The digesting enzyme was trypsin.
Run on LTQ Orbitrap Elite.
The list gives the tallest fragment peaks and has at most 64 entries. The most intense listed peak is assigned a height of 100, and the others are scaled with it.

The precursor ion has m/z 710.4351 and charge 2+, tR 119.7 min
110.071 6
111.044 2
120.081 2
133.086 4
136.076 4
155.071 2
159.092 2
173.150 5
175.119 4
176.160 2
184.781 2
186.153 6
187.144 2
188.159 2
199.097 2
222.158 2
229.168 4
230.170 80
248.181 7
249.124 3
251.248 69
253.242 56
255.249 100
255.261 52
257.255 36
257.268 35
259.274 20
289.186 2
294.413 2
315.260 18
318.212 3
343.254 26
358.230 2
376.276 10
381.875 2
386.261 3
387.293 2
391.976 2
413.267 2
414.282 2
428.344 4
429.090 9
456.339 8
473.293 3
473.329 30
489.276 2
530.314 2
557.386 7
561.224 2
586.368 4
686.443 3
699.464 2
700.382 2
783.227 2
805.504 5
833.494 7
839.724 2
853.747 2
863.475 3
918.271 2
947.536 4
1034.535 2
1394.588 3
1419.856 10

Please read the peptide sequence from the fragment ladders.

Taking the precursor at m/z 710.4351 with its charge of 2+, we get a neutral mass of 1418.856 Da.

y ladder, read from the C-terminal end, beginning with water plus a proton (19.018):
y1 376.276: +357.258 = K(+229.16)
y2 473.329: +97.053 = P
y? 863.475: +390.146 = an unassigned stretch
Subtracting the last y ion from MH+: 556.39 = an unassigned stretch

b ions, from the N-terminus, starting at a proton (1.007):
b1 343.254: +342.247 = L/I with the terminal +229.16
b2 456.339: +113.085 = L/I
b3 557.386: +101.047 = T
b5 833.494: +276.108 = a mass that would fit E + F
b6 947.536: +114.042 = N
Beyond the last b ion, up to the whole peptide (MH+, less water): 454.32 = a mass that would fit K(+229.16) + P

So far the sequence reads [TMT6plex]-LLT{276.108}NPK[TMT6plex], with masses in place of the unread parts. Any L could be I.

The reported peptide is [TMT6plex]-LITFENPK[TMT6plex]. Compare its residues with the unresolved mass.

276.108: FE, 276.111 by calculation
Calculated mass 1418.854 Da; observed 1418.856 Da.

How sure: very high, 98%
Fragment annotation: 376.28 is y1+, 473.33 is y2+, 863.48 is y5+, 343.25 is b1+, 456.34 is b2+, 557.39 is b3+, 833.49 is b5+, 947.54 is b6+, 686.44 is b4-H2O+, 315.26 is a1+, 428.34 is a2+, 805.50 is a5+, 1419.86 is precursor+, 120.08 is Imm-F, 230.17 is whole tag